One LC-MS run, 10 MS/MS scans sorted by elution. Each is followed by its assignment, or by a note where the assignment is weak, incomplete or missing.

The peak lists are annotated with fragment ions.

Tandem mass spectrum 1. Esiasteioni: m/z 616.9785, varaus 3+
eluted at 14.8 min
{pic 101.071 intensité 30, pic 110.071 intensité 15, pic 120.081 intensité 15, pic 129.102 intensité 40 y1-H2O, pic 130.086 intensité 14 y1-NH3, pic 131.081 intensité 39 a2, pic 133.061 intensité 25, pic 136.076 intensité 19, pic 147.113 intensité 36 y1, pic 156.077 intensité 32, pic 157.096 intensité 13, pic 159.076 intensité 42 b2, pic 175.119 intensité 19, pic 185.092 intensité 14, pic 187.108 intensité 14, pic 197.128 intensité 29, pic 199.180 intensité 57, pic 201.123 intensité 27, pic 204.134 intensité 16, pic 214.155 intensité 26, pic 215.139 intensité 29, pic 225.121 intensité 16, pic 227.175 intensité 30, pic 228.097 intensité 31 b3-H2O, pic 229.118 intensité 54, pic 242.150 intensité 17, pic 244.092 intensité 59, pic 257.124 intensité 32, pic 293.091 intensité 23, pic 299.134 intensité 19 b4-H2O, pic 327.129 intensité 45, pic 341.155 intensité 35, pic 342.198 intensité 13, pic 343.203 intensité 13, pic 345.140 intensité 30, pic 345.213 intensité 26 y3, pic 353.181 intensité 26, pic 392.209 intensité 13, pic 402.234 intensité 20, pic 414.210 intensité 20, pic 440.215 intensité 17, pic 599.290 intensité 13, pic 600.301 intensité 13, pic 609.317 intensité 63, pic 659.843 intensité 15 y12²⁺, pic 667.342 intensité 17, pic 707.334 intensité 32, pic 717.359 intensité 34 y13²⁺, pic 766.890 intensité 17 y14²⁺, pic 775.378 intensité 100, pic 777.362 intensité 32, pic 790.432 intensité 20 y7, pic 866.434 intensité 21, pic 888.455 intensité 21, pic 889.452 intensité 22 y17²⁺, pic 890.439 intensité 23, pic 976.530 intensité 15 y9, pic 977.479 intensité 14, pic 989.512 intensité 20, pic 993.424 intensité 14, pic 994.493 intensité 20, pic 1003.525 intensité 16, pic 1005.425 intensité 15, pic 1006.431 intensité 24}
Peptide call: ASSAVDVNESVTSEKPTK (prob. 0.99)
Modifications: none
Precursor mass error: +1.3 ppm
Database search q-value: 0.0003
Termini: one end was not made by the enzyme
Order not shown by the fragments: S3-A4, V7-E9, S10-V11, T12-K15, P16-T17

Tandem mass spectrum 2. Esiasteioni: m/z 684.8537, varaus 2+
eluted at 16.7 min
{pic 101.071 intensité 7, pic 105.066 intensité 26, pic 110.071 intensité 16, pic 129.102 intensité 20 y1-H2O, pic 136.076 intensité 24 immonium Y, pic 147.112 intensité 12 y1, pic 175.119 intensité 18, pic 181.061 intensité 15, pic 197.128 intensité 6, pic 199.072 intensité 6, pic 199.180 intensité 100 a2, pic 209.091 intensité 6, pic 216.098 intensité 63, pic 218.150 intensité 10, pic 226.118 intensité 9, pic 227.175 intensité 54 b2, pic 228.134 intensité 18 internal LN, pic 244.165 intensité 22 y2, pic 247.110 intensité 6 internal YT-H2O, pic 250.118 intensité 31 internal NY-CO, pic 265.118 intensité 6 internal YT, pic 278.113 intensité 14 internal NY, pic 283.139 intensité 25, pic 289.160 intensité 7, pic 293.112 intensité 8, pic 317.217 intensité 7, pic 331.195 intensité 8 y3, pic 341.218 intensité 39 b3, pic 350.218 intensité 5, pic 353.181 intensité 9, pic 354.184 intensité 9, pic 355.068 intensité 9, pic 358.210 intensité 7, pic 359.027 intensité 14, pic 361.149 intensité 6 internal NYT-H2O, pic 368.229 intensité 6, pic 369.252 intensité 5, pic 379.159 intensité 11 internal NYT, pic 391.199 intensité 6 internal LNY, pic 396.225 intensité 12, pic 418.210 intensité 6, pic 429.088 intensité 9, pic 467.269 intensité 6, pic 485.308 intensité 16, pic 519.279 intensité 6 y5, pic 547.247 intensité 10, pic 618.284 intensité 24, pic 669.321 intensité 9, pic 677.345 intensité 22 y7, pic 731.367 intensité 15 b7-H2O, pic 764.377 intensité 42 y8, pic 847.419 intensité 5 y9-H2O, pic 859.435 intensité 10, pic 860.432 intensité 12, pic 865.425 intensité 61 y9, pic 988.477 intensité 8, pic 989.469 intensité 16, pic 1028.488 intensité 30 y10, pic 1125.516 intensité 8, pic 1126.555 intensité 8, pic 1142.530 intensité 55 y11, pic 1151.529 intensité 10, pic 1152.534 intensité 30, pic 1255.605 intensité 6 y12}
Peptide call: ILNYTSGTTSSPK (prob. 0.99)
Modifications: none
Precursor mass error: -0.3 ppm
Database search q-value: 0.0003
Termini: one end was not made by the enzyme
Order not shown by the fragments: G7-T8, T9-S10

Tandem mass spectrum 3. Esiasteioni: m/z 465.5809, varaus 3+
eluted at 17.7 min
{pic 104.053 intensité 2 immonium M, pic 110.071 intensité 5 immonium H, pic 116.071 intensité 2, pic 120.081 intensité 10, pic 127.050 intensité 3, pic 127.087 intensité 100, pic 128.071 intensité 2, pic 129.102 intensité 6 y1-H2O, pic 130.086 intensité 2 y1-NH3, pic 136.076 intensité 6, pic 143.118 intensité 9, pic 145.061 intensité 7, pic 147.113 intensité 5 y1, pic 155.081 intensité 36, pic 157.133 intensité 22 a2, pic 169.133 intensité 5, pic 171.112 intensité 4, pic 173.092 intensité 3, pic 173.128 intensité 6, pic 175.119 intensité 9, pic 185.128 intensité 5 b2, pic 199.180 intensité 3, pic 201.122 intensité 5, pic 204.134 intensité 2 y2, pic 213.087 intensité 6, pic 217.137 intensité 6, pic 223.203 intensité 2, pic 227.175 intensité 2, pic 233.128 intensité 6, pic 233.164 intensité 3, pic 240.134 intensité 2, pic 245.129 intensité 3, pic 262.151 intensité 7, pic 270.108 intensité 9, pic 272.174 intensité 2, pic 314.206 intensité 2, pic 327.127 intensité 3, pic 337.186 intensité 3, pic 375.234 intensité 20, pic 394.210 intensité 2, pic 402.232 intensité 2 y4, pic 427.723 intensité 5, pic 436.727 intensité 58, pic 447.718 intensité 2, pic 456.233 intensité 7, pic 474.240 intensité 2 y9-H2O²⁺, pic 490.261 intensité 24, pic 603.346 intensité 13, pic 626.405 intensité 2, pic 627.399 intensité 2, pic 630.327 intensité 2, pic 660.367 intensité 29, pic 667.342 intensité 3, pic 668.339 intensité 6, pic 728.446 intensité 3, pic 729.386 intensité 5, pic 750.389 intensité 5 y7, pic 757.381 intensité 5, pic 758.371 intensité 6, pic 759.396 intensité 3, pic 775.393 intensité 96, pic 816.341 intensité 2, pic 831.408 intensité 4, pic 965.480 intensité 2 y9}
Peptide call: AILMNTPHNPTGK with an M+1 precursor (prob. 0.75)

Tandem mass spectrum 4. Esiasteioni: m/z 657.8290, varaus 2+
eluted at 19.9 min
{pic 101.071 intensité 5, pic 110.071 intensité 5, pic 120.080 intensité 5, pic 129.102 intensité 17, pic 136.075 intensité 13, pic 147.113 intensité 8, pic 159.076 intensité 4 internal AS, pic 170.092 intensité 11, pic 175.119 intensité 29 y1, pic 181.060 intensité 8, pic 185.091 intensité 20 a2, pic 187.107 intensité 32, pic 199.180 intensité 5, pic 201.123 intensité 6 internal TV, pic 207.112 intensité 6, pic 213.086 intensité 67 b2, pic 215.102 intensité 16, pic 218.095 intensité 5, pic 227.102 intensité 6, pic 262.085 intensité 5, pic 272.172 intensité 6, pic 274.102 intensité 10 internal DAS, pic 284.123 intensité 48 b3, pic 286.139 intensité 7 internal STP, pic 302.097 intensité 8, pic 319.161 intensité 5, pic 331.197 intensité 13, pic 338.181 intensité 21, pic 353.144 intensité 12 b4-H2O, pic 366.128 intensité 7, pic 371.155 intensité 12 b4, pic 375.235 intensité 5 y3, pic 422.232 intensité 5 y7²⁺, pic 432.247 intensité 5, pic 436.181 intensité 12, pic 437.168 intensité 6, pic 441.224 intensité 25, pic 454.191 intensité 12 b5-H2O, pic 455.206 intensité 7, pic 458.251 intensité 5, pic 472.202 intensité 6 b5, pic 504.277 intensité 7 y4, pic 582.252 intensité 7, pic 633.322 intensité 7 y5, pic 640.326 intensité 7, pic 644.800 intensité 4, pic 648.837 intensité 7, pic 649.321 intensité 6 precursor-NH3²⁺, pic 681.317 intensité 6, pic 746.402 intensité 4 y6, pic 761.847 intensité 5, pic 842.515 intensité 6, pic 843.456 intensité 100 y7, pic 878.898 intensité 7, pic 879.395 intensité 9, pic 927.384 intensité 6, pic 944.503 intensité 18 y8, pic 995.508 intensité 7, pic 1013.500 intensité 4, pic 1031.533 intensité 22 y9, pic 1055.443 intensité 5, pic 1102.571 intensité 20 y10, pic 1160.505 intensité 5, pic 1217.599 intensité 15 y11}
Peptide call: PDASTPIEETVR (prob. 0.99)
Modifications: none
Precursor mass error: -2.2 ppm
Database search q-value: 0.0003
Order not shown by the fragments: T10-V11

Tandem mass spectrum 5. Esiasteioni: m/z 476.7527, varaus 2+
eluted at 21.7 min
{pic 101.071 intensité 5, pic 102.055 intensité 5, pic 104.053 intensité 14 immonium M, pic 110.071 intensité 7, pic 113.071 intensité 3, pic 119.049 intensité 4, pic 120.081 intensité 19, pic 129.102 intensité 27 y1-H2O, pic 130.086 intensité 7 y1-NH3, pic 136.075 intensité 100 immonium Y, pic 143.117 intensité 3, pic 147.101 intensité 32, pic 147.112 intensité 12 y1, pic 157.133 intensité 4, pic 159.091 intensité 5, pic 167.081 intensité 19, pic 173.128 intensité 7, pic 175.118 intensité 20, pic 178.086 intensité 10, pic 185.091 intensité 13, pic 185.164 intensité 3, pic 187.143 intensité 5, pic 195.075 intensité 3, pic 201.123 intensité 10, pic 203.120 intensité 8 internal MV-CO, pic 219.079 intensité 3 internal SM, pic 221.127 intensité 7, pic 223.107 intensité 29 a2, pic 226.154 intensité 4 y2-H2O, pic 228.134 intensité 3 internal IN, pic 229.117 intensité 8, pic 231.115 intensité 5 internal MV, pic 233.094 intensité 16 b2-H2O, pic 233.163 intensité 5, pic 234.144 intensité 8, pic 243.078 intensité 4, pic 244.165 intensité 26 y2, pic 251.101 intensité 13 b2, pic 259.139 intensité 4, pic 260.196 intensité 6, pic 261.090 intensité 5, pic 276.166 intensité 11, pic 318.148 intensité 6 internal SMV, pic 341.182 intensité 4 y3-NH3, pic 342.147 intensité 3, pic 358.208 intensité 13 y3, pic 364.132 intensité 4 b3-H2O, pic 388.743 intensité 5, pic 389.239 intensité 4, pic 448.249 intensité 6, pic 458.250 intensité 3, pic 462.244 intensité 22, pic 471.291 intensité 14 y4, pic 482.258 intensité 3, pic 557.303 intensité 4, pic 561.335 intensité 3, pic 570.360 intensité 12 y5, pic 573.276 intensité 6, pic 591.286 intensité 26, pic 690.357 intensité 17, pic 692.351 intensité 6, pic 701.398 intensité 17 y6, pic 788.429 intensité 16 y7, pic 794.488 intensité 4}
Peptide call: YSMVINPK with an M+1 precursor (prob. 0.99)
Modifications: none
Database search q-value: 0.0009
Order not shown by the fragments: none

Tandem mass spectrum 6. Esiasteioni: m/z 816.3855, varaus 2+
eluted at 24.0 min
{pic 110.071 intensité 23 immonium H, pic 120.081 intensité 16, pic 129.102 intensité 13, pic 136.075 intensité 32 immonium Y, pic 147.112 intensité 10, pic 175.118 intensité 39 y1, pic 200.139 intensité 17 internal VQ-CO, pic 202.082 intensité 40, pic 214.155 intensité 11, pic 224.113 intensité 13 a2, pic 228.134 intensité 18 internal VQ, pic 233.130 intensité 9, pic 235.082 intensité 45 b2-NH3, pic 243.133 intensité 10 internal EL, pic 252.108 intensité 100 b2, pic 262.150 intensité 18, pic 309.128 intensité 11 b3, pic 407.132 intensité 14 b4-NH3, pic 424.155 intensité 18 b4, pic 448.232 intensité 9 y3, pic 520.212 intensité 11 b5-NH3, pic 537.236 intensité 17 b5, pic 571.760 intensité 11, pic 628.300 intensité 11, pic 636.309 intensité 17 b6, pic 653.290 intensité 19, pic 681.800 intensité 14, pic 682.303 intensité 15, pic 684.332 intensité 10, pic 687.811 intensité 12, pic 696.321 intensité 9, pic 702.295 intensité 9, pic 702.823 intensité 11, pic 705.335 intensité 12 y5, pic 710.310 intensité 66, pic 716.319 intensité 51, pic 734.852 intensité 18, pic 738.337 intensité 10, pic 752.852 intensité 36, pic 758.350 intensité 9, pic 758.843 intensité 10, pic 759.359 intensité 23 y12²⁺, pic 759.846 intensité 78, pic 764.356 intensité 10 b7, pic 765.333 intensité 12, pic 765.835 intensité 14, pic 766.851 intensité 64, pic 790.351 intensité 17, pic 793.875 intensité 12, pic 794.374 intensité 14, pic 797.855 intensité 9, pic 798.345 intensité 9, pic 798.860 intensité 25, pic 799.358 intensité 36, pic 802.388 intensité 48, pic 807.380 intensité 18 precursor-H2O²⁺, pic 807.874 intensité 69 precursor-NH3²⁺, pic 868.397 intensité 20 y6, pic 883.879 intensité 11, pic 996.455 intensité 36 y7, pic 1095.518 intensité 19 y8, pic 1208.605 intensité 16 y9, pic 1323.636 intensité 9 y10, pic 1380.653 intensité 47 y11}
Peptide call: NHGDLVQYQELC[+57.0215]R (prob. 0.99)
Modifications: carbamidomethylation on C12
Precursor mass error: +2.6 ppm
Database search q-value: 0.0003
Termini: one end was not made by the enzyme
Order not shown by the fragments: Q9-E10, L11-C12

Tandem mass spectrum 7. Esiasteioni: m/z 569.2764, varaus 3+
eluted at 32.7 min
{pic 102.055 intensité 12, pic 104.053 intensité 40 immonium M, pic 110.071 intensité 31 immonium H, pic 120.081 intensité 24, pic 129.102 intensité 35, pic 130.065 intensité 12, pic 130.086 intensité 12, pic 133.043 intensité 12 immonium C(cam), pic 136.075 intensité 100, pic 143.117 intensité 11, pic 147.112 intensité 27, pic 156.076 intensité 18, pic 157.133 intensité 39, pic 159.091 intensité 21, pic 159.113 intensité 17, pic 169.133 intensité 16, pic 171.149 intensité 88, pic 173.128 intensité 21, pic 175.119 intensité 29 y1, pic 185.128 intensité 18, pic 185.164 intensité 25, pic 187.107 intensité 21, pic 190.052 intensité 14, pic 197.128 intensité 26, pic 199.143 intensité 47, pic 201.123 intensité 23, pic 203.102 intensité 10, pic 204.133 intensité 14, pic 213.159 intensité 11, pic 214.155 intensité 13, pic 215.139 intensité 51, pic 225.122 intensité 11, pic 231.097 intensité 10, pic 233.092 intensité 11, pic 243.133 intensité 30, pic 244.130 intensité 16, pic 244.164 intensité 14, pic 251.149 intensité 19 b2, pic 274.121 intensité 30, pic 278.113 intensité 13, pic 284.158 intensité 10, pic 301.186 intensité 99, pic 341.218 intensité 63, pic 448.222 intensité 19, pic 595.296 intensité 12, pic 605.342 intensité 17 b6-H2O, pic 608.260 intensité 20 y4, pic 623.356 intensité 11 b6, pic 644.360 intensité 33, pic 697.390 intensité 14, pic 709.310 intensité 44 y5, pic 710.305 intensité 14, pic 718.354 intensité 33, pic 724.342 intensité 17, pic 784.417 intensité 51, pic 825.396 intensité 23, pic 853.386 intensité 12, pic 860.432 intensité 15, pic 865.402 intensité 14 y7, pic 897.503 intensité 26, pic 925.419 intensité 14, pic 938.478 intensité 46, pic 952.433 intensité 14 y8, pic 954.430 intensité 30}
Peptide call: HLISATMSGVTC[+57.0215]C[+57.0215]LR (prob. 0.90)
Modifications: carbamidomethylation on C12 and carbamidomethylation on C13
Precursor mass error: -2.1 ppm
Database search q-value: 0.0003
Termini: one end was not made by the enzyme
Order not shown by the fragments: H1-L2, I3-T6, G9-V10, C12-L14

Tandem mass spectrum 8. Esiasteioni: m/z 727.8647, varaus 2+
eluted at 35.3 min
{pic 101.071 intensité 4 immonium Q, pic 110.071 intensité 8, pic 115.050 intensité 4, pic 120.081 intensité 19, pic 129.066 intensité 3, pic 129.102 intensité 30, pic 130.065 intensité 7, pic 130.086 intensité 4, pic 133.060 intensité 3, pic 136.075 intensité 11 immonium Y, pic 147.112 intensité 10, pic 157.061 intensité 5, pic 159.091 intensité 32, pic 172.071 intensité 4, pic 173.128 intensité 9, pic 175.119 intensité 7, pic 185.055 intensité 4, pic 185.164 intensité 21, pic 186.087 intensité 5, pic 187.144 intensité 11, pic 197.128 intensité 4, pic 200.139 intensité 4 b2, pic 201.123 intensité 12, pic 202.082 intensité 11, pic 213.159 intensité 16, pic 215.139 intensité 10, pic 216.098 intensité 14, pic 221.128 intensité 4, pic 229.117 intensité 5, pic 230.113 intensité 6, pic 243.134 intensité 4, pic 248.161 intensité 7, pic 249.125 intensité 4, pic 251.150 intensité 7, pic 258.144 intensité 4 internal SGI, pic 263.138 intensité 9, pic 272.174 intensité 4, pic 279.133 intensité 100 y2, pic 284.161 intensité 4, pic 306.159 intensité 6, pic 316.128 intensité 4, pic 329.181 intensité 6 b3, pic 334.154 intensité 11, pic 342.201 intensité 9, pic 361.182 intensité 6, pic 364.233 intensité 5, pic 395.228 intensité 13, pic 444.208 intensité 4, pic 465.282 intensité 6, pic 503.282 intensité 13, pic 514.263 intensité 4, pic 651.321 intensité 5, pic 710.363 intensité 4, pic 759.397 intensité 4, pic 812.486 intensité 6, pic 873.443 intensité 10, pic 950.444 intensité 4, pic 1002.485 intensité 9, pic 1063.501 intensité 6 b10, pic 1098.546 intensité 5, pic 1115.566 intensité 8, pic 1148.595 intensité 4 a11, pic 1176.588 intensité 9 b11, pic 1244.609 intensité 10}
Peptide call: KAEQYLADSGIPY (prob. 0.45)

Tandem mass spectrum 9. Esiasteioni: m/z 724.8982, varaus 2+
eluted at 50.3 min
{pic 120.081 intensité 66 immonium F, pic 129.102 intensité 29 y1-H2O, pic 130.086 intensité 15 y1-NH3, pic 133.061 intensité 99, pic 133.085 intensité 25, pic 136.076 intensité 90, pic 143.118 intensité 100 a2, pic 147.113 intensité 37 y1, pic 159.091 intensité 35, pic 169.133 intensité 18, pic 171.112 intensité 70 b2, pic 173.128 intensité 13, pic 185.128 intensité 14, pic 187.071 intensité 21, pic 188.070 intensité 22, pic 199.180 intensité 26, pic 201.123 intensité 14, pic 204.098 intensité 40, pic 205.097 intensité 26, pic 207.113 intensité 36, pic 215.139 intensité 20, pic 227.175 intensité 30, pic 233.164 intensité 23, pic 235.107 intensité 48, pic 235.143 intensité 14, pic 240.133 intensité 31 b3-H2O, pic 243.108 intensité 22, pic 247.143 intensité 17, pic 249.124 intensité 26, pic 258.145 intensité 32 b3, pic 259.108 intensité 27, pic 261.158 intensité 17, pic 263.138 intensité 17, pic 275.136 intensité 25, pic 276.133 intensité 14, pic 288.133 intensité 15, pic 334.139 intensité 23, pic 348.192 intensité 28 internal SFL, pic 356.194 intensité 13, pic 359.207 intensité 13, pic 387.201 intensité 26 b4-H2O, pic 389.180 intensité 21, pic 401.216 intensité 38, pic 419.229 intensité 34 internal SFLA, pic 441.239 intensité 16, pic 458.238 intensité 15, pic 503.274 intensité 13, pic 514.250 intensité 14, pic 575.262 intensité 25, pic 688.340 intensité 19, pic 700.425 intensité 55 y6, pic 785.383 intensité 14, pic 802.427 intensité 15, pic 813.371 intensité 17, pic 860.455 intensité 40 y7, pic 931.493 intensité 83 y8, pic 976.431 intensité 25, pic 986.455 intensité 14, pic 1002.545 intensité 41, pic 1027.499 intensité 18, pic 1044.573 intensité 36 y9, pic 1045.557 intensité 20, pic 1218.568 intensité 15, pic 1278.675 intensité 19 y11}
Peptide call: AVSFLAC[+57.0215]PTELIK (prob. 0.99)
Modifications: carbamidomethylation on C7
Precursor mass error: +5.1 ppm
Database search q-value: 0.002
Termini: one end was not made by the enzyme
Order not shown by the fragments: A1-V2, P8-I12

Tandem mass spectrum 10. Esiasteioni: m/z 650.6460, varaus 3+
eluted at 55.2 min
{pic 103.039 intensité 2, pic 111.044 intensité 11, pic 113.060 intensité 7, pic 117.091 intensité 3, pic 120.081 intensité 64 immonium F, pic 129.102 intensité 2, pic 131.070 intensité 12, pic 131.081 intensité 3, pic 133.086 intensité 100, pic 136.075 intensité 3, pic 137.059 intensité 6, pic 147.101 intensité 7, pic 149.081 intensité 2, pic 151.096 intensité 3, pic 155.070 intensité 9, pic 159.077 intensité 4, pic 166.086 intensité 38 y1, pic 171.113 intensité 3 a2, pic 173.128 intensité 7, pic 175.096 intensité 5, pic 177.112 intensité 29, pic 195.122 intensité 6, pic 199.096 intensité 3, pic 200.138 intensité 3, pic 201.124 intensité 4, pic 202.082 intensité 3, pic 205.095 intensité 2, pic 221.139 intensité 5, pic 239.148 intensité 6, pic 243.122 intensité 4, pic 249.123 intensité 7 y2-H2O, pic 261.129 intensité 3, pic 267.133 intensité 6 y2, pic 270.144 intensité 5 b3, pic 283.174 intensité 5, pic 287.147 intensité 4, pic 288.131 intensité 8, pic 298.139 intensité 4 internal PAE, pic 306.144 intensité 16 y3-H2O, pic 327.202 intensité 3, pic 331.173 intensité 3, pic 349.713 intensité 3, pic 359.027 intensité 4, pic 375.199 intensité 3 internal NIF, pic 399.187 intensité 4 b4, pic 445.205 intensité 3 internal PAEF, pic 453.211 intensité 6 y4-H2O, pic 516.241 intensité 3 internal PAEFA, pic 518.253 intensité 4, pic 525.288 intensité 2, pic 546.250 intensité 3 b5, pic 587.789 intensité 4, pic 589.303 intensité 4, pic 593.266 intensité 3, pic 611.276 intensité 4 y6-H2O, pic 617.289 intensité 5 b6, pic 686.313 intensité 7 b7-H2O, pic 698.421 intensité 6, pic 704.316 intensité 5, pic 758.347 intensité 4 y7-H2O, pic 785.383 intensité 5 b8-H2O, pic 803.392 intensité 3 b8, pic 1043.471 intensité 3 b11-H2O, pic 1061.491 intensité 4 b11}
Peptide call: TPAEFASVGSNIFGTFGTF (prob. 0.99)
Modifications: none
Precursor mass error: -2.3 ppm
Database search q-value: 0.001
Termini: one end was not made by the enzyme
Order not shown by the fragments: T1-A3, S7-V8, G9-N11, I12-G17

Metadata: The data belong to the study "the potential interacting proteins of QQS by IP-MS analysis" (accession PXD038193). The sample is from Arabidopsis thaliana. Sample details: material: anthers; time: flower stage 12-15; genotype: wild type; extract: anti-FLAG immunoprecipitation. Digested with trypsin. The peptide ions were fragmented by HCD; the mass spectrometer was LTQ.